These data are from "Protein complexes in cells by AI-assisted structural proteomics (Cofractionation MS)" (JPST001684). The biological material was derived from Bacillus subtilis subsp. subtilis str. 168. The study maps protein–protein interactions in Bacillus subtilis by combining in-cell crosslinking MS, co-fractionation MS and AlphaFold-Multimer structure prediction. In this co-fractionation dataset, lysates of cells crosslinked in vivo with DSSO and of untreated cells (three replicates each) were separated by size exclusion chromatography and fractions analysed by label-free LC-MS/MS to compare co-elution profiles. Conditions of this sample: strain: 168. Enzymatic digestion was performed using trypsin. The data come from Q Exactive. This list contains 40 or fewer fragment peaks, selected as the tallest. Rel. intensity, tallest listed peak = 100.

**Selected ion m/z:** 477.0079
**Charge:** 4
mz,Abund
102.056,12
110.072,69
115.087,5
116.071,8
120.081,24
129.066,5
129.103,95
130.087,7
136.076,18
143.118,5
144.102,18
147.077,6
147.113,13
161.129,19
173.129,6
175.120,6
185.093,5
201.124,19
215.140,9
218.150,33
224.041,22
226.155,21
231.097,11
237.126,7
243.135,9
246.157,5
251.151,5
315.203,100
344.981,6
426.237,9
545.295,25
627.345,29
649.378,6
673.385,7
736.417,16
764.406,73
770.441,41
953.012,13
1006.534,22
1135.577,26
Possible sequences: no confident match
Precursor neutral mass: 1904.002 Da